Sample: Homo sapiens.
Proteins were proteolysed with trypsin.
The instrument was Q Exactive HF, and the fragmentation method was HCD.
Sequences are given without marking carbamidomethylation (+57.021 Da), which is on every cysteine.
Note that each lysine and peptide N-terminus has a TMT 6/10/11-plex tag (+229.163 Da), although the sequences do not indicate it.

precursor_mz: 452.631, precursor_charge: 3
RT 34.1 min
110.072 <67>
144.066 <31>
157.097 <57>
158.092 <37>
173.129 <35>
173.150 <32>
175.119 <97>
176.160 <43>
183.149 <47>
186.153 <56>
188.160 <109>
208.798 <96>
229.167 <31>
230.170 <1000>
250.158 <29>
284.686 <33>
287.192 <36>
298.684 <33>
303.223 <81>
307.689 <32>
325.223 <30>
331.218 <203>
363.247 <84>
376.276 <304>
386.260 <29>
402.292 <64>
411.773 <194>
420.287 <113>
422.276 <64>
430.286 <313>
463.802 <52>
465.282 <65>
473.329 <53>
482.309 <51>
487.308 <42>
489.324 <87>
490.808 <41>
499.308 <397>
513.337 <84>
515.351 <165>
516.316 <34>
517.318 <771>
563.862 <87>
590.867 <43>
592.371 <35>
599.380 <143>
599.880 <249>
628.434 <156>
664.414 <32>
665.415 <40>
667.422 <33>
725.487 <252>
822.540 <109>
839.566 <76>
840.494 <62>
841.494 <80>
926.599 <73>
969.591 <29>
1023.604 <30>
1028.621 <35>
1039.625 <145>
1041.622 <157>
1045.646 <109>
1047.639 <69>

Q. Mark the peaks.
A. y1 +K = 376.276, y5 = 839.566, y5++ = 420.287, y6 +S = 926.599, y6++ = 463.802, y7++ +V = 513.337, b1 +T = 331.218, b2 +V = 430.286, b3 +S = 517.318, b7++ = 490.808, y2-NH3 = 515.351, y3-NH3 = 628.434, y4-NH3 = 725.487, y4-NH3++ = 363.247, y5-NH3 = 822.540, y5-NH3++ = 411.773, b3-H2O = 499.308, a1 = 303.223, a2 = 402.292, a3 = 489.324, intact tag = 230.170

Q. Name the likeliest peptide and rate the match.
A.
#1 TVSPPIRK (prob. 99%)

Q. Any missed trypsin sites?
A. 1, C-terminal to R7.

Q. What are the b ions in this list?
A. b1, b2, b3 and b7.

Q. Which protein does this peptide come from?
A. LIM domain and actin-binding protein 1 (LIMA1, Q9UHB6), residues 607 to 614.

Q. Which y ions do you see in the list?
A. y1, y5, y6 and y7.